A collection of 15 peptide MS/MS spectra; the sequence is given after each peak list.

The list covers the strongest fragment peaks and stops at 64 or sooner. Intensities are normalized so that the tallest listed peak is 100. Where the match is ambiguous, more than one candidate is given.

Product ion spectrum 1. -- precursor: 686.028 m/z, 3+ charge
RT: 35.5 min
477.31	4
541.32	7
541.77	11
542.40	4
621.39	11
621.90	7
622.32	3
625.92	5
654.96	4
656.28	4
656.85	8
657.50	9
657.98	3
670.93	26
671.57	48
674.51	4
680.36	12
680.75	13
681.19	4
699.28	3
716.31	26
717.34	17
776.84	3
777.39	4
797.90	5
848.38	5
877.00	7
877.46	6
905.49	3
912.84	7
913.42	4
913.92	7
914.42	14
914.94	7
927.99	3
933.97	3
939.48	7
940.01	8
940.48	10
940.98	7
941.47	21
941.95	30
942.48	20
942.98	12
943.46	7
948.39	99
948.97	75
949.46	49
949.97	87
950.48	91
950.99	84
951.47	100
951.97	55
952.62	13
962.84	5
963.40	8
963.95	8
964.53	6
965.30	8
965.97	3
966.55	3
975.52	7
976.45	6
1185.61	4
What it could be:
1. [+304.2071]-GTGK[+304.2071]EC[+57.0215]VPNSNER [0.90]
PTMs: a TMTpro tag on the N-terminus, a TMTpro tag on K4 and carbamidomethylation on C6 | Bonds covered: 5 of 12 | Protein match: Serotransferrin (TF, Q29443) | Measured neutral mass: 2055.062 Da
Assigned peaks:
716.31 → y6
975.52 → y8
541.77 → b5²⁺
621.39 → b6²⁺
670.93 → b7²⁺
877.00 → b11²⁺
941.95 → b12²⁺
680.36 → parent-H2O³⁺

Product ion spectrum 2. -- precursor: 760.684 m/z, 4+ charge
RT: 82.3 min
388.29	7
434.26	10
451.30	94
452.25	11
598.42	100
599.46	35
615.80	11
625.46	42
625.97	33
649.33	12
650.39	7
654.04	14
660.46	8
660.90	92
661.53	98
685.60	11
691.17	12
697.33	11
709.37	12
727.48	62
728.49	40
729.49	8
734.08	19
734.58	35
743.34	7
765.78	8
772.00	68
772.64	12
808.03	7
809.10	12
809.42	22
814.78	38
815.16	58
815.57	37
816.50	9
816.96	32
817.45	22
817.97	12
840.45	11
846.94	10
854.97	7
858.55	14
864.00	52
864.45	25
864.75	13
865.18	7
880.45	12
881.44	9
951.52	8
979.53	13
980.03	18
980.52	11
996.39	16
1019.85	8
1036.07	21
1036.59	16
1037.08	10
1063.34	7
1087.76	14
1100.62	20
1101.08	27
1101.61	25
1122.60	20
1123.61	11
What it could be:
1. [+304.2071]-TQDPAK[+304.2071]APNTPDILEIEFK[+304.2071] [0.99]
PTMs: a TMTpro tag on the N-terminus, a TMTpro tag on K6 and a TMTpro tag on K19 | Bonds covered: 11 of 18 | Protein match: Argininosuccinate synthase (ASS1, P00966) | Measured neutral mass: 3038.707 Da
Assigned peaks:
451.30 → y1
598.42 → y2
727.48 → y3
840.45 → y4
649.33 → b3
817.45 → b5
625.46 → b6²⁺
660.90 → b7²⁺
816.96 → b10²⁺
980.03 → b13²⁺
1036.07 → b14²⁺
1101.08 → b15²⁺
434.26 → y1-NH3
951.52 → y5-H2O
808.03 → b10-H2O²⁺
709.37 → b8²⁺ or y3-H2O
452.25 → y1 M+1
599.46 → y2 M+1

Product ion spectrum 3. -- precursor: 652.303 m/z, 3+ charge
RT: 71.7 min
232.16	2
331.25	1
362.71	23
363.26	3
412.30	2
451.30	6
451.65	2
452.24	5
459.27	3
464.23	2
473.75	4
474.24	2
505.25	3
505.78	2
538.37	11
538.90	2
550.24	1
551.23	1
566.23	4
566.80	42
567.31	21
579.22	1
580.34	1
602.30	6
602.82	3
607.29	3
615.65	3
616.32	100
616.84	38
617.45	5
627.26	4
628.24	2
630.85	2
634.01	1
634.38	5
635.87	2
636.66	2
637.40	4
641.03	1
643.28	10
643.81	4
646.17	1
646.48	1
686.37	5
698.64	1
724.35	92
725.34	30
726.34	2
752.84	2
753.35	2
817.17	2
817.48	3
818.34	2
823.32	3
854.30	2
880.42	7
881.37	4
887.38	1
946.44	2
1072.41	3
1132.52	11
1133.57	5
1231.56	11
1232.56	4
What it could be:
1. [+304.2071]-AFYMEEGVPYC[+57.0215]ER [0.99]
PTMs: a TMTpro tag on the N-terminus and carbamidomethylation on C11 | Bonds covered: 7 of 12 | Protein match: PDZ and LIM domain protein 7 (PDLIM7, Q9NR12) | Measured neutral mass: 1953.887 Da
Assigned peaks:
464.23 → y3
627.26 → y4
724.35 → y5
362.71 → y5²⁺
823.32 → y6
880.42 → y7
686.37 → b3
946.44 → b5
538.37 → b6²⁺
1132.52 → b7
566.80 → b7²⁺
1231.56 → b8
616.32 → b8²⁺
607.29 → b8-H2O²⁺
628.24 → y4 M+1
725.34 → y5 M+1
881.37 → y7 M+1
1133.57 → b7 M+1
1232.56 → b8 M+1

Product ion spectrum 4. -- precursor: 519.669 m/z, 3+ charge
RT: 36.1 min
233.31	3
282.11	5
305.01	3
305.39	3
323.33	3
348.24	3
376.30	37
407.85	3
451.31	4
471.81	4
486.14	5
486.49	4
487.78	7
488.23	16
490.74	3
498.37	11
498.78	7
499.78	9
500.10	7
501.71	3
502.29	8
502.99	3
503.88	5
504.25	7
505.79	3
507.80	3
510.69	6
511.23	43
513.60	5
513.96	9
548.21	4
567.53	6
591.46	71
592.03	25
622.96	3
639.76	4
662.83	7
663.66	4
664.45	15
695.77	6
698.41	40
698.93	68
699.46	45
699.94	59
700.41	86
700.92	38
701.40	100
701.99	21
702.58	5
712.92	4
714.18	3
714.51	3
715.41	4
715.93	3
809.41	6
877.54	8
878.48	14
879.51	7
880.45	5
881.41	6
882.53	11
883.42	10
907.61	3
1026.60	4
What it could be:
1. [+304.2071]-APSGGK[+304.2071]K[+304.2071] [0.85]
PTMs: a TMTpro tag on the N-terminus, a TMTpro tag on K6 and a TMTpro tag on K7 | Bonds covered: 3 of 6 | Protein match: Histone H2AX (H2AX, P16104) | Measured neutral mass: 1555.985 Da
Assigned peaks:
451.31 → y1
499.78 → y4²⁺
591.46 → y6²⁺
376.30 → b1
348.24 → a1
513.96 → parent-H2O³⁺

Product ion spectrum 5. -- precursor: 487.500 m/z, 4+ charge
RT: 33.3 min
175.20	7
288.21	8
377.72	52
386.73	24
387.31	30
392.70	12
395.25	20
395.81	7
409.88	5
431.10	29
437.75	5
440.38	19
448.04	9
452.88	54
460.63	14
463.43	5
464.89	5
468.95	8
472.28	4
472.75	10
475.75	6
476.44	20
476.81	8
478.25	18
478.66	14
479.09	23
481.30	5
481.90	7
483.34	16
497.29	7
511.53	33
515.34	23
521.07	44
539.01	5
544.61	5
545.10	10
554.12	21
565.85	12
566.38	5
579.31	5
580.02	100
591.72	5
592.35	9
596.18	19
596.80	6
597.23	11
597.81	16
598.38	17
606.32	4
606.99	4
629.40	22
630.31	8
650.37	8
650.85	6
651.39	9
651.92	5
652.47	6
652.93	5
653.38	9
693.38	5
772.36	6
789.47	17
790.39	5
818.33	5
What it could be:
1. [+304.2071]-RTPMC[+57.0215]AHC[+57.0215]NQVIR [0.99]
PTMs: a TMTpro tag on the N-terminus, carbamidomethylation on C5 and carbamidomethylation on C8 | Bonds covered: 9 of 12 | Protein match: PDZ and LIM domain protein 5 (PDLIM5, Q96HC4) | Measured neutral mass: 1945.971 Da
Assigned peaks:
175.20 → y1
288.21 → y2
387.31 → y3
515.34 → y4
629.40 → y5
789.47 → y6
395.25 → y6²⁺
579.31 → y9²⁺
693.38 → y11²⁺
511.53 → b6²⁺
580.02 → b7²⁺
521.07 → b10³⁺
554.12 → b11³⁺
483.34 → parent-H2O⁴⁺
630.31 → y5 M+1

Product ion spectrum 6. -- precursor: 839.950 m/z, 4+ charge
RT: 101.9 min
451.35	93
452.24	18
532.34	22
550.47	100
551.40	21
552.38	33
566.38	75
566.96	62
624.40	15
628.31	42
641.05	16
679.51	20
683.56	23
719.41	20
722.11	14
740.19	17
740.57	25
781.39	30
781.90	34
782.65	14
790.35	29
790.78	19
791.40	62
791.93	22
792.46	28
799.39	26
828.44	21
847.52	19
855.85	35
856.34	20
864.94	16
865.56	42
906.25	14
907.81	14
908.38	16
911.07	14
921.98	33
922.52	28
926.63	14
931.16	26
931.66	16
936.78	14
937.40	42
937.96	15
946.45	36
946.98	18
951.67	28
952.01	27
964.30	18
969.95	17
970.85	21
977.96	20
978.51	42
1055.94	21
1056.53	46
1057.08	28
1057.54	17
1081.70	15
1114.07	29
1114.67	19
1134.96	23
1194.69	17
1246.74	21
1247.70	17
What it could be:
1. [+304.2071]-TVTLQGNLDPC[+57.0215]ALYASEEEIGQLVK[+304.2071] [0.90]
PTMs: a TMTpro tag on the N-terminus, carbamidomethylation on C11 and a TMTpro tag on K25 | Bonds covered: 6 of 24 | Protein match: Uroporphyrinogen decarboxylase (UROD, P06132) | Measured neutral mass: 3355.771 Da
Assigned peaks:
451.35 → y1
550.47 → y2
791.40 → y4
1056.53 → y16²⁺
719.41 → b4
847.52 → b5
1246.74 → b9
532.34 → y2-H2O
1114.67 → b8-NH3
452.24 → y1 M+1
551.40 → y2 M+1
1247.70 → b9 M+1

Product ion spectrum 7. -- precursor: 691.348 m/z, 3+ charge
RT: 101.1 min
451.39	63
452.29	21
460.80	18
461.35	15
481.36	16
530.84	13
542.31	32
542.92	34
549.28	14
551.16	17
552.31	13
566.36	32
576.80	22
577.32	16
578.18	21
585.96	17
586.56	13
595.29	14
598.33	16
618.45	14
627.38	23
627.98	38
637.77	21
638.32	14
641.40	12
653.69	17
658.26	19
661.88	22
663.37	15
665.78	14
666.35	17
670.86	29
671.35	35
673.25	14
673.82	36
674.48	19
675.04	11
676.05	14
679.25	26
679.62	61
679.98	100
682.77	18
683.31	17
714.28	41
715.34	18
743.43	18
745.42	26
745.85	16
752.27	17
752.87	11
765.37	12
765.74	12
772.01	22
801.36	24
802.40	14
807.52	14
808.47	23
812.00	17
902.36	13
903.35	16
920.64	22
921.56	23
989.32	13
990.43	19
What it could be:
1. [+304.2071]-ILEFLYSTSYNM[+15.9949]DR [0.90]
PTMs: a TMTpro tag on the N-terminus and oxidation on M12 | Bonds covered: 7 of 13 | Protein match: 11-beta-hydroxysteroid dehydrogenase 1 (HSD11B1, P28845) | Measured neutral mass: 2071.022 Da
Assigned peaks:
551.16 → y4
714.28 → y5
801.36 → y6
902.36 → y7
989.32 → y8
807.52 → b4
920.64 → b5
585.96 → b7²⁺
679.98 → b9²⁺
576.80 → y9²⁺ or b7-H2O²⁺
715.34 → y5 M+1
802.40 → y6 M+1

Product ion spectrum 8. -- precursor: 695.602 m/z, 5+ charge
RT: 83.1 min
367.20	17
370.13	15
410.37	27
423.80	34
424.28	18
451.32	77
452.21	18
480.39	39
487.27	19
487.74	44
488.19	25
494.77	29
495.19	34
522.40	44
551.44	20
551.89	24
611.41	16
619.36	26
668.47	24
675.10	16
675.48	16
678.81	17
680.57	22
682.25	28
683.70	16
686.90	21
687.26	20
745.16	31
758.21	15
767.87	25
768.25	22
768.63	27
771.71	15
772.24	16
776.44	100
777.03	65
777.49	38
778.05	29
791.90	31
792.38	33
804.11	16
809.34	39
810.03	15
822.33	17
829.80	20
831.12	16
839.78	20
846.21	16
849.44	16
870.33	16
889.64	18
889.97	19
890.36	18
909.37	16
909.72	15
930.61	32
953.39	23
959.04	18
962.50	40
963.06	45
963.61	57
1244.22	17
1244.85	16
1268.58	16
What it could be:
1. [+304.2071]-DTIVLLC[+57.0215]K[+304.2071]PEPELNAAIPSANPAK[+304.2071] [0.90]
PTMs: a TMTpro tag on the N-terminus, carbamidomethylation on C7, a TMTpro tag on K8 and a TMTpro tag on K24 | Bonds covered: 6 of 23 | Protein match: Programmed cell death 6-interacting protein (PDCD6IP, Q8WUM4) | Measured neutral mass: 3472.974 Da
Assigned peaks:
451.32 → y1
522.40 → y2
619.36 → y3
494.77 → y7²⁺
849.44 → y14²⁺
962.50 → y16²⁺
776.44 → b8²⁺
889.64 → b10²⁺
367.20 → y4²⁺ or b4²⁺
452.21 → y1 M+1

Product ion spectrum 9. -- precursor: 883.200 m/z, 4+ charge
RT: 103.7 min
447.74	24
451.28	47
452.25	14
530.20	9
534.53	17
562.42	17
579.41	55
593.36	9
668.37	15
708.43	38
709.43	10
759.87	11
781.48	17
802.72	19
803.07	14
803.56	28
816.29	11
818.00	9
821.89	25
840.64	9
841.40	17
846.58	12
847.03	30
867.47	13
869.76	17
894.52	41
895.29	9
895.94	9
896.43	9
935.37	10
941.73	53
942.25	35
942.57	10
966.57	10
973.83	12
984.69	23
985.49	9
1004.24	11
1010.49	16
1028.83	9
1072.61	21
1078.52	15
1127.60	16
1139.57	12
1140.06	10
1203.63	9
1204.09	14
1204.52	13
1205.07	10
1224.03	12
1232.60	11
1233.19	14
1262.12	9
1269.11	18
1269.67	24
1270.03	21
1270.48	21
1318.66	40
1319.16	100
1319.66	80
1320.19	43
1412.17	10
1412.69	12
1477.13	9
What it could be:
1. [+304.2071]-SYILTQGPLPNTC[+57.0215]GHFWEMVWEQK[+304.2071] [0.99]
PTMs: a TMTpro tag on the N-terminus, carbamidomethylation on C13 and a TMTpro tag on K24 | Bonds covered: 12 of 23 | Protein match: Tyrosine-protein phosphatase non-receptor type 1 (PTPN1, P18031) | Measured neutral mass: 3528.771 Da
Assigned peaks:
451.28 → y1
579.41 → y2
708.43 → y3
894.52 → y4
447.74 → y4²⁺
1078.52 → y14²⁺
1232.60 → y17²⁺
668.37 → b3
781.48 → b4
1010.49 → b6
1139.57 → b17²⁺
1204.09 → b18²⁺
1269.11 → b19²⁺
1318.66 → b20²⁺
1412.17 → b21²⁺
452.25 → y1 M+1
709.43 → y3 M+1

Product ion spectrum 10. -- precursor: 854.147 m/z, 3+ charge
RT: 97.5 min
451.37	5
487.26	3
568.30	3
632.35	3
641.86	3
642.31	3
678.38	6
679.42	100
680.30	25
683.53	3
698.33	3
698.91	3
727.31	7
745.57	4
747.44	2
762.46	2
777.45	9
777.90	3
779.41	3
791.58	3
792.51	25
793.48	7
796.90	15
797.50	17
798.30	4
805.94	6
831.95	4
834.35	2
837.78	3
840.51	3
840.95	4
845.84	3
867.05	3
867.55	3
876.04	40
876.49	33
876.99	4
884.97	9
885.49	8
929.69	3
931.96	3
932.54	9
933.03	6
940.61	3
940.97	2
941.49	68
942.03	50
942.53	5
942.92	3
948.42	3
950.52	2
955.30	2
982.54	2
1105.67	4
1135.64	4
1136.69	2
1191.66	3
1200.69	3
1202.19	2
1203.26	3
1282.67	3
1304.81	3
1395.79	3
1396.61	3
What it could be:
1. [+304.2071]-SQYPEIIFLGTGSAIPMK[+304.2071] [0.90]
PTMs: a TMTpro tag on the N-terminus and a TMTpro tag on K18 | Bonds covered: 9 of 17 | Protein match: Zinc phosphodiesterase ELAC protein 2 (ELAC2, Q9BQ52) | Measured neutral mass: 2559.419 Da
Assigned peaks:
451.37 → y1
679.42 → y3
792.51 → y4
950.52 → y6
683.53 → b3
1135.64 → b7
1282.67 → b8
1395.79 → b9
777.45 → b11²⁺
884.97 → b14²⁺
941.49 → b15²⁺
762.46 → b4-H2O
796.90 → b12-H2O²⁺
876.04 → b14-H2O²⁺
932.54 → y6-H2O or b15-H2O²⁺
680.30 → y3 M+1
793.48 → y4 M+1
1136.69 → b7 M+1
1396.61 → b9 M+1

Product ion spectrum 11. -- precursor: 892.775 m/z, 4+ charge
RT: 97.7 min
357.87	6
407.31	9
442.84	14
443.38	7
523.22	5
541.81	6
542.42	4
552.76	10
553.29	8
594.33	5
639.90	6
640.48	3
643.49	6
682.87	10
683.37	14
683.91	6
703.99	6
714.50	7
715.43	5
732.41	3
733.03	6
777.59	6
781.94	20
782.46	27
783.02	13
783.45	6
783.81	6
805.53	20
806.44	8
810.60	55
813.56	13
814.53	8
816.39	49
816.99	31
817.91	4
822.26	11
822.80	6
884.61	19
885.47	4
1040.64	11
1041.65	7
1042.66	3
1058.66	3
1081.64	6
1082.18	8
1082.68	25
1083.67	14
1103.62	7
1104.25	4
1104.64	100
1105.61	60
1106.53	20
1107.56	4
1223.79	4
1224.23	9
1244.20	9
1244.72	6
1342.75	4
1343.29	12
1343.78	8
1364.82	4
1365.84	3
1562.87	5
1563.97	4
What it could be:
1. [+304.2071]-APAVAVAPTPVQPPIIVAPVATVPAMPQEK[+304.2071] [0.90]
PTMs: a TMTpro tag on the N-terminus and a TMTpro tag on K30 | Bonds covered: 9 of 29 | Protein match: Ribosome-binding protein 1 (RRBP1, Q9P2E9) | Measured neutral mass: 3567.071 Da
Assigned peaks:
805.53 → y4
1104.64 → y7
552.76 → y7²⁺
822.26 → y13²⁺
1081.64 → y18²⁺
1244.20 → y21²⁺
1342.75 → y23²⁺
643.49 → b4
714.50 → b5
813.56 → b6
407.31 → b6²⁺
884.61 → b7
442.84 → b7²⁺
1082.68 → b9
1223.79 → b23-H2O²⁺
806.44 → y4 M+1
814.53 → b6 M+1
885.47 → b7 M+1
1083.67 → b9 M+1
1105.61 → y7 M+1

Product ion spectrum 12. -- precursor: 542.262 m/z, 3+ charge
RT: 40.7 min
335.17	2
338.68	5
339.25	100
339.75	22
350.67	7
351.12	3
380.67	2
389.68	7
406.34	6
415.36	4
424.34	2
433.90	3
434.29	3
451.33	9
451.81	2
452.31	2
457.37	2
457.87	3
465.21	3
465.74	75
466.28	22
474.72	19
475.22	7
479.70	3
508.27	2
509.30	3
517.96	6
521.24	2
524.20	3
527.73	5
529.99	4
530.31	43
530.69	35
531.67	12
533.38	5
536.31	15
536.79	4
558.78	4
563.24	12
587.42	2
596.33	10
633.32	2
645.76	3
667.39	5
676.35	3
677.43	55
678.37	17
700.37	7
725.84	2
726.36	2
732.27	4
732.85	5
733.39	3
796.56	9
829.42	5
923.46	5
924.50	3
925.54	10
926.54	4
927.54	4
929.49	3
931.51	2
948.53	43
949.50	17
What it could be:
1. [+304.2071]-SFGAEEHEVC[+57.0215]R [0.90]
PTMs: a TMTpro tag on the N-terminus and carbamidomethylation on C10 | Bonds covered: 6 of 10 | Protein match: Antigen peptide transporter 2 (TAP2, Q03519) | Measured neutral mass: 1623.764 Da
Assigned peaks:
335.17 → y2
434.29 → y3
563.24 → y4
700.37 → y5
829.42 → y6
667.39 → b4
796.56 → b5
925.54 → b6
596.33 → b3 or b8²⁺
536.31 → parent-H2O³⁺
926.54 → b6 M+1

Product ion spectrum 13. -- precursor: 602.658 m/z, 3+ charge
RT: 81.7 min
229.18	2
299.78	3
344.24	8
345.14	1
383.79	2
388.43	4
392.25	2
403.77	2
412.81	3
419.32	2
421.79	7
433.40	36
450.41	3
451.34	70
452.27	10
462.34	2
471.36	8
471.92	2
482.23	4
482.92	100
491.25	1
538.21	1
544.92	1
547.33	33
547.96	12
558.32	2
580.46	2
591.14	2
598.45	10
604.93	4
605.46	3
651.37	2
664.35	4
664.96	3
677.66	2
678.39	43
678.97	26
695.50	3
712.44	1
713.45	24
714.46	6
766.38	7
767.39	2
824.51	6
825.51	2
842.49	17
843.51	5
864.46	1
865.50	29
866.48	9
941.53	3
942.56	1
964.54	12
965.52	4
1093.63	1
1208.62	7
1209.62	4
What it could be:
1. [+304.2071]-SMQDVVEDFK[+304.2071] [0.99]
PTMs: a TMTpro tag on the N-terminus and a TMTpro tag on K10 | Bonds covered: 8 of 9 | Protein match: Keratin, type II cytoskeletal 7 (KRT7, P08729) | Measured neutral mass: 1804.952 Da
Assigned peaks:
451.34 → y1
598.45 → y2
299.78 → y2²⁺
713.45 → y3
842.49 → y4
421.79 → y4²⁺
941.53 → y5
471.36 → y5²⁺
392.25 → b1
651.37 → b3
766.38 → b4
865.50 → b5
433.40 → b5²⁺
964.54 → b6
482.92 → b6²⁺
1093.63 → b7
547.33 → b7²⁺
1208.62 → b8
604.93 → b8²⁺
678.39 → b9²⁺
695.50 → y3-H2O
824.51 → y4-H2O
462.34 → y5-H2O²⁺
452.27 → y1 M+1
714.46 → y3 M+1
767.39 → b4 M+1
843.51 → y4 M+1
866.48 → b5 M+1
942.56 → y5 M+1
965.52 → b6 M+1
1209.62 → b8 M+1

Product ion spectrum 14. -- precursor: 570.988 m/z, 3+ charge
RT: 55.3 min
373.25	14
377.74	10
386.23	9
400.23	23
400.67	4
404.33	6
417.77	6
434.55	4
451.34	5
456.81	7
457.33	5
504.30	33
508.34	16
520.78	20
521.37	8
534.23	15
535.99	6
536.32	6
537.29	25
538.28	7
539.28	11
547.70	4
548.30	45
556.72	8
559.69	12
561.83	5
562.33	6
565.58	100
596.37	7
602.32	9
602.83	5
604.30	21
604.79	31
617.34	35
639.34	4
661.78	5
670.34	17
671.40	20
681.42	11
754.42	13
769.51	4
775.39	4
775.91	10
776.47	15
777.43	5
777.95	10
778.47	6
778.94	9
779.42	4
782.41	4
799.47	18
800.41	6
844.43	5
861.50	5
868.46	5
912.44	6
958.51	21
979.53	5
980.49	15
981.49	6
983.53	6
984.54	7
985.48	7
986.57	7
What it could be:
1. [+304.2071]-EMPHLQYGK[+304.2071] [0.99]
PTMs: a TMTpro tag on the N-terminus and a TMTpro tag on K9 | Bonds covered: 4 of 8 | Protein match: Collagen alpha-1(VIII) chain (COL8A1, P27658) | Measured neutral mass: 1709.942 Da
Assigned peaks:
451.34 → y1
508.34 → y2
671.40 → y3
639.34 → y8²⁺
520.78 → b6²⁺
602.32 → b7²⁺
537.29 → a2
400.23 → b4²⁺ or y4²⁺
799.47 → y4 or b4

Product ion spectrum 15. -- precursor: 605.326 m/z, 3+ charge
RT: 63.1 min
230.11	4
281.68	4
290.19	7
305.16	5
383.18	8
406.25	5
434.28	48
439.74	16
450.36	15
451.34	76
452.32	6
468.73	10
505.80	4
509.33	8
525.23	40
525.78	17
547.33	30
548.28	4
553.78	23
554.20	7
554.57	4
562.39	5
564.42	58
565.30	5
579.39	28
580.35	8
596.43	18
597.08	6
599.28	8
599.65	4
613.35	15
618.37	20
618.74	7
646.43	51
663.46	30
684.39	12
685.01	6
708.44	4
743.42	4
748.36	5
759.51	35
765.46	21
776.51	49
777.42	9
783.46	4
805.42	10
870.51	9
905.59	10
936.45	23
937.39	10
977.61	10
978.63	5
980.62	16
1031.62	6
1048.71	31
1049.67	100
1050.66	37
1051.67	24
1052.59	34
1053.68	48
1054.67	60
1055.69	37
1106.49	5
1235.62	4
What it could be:
1. [+304.2071]-SSYYMIGEQK[+304.2071] [0.99]
PTMs: a TMTpro tag on the N-terminus and a TMTpro tag on K10 | Bonds covered: 6 of 9 | Protein match: Nicotinamide N-methyltransferase (NNMT, P40261) | Measured neutral mass: 1812.956 Da
Assigned peaks:
451.34 → y1
579.39 → y2
290.19 → y2²⁺
708.44 → y3
765.46 → y4
383.18 → y4²⁺
439.74 → y5²⁺
805.42 → b4
936.45 → b5
468.73 → b5²⁺
1049.67 → b6
525.23 → b6²⁺
1106.49 → b7
553.78 → b7²⁺
1235.62 → b8
618.37 → b8²⁺
434.28 → y1-NH3
562.39 → y2-NH3
748.36 → y4-NH3
1031.62 → b6-H2O
452.32 → y1 M+1
580.35 → y2 M+1
937.39 → b5 M+1
1050.66 → b6 M+1

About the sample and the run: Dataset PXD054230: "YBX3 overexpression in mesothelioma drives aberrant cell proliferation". Biological source: Homo sapiens. The study examines changes in RNA-binding proteins in malignant pleural mesothelioma using orthogonal organic phase separation (OOPS). Interfaces (RNA-bound proteins) and inputs (total proteome) of three patient-derived mesothelioma cell lines and healthy primary control cells grown under standard conditions were TMT-multiplexed and analysed, with each deposited result covering all cell lines. The sample: material: cultured cells; mixed conditions: mesothelioma patient-derived cell lines 7T, 8T, 13T and healthy primary control cells. Proteins were digested with trypsin. Mass spectrometer: Orbitrap Fusion Lumos. Fragmentation method: CID. Fragment m/z values are accurate only to about 0.5.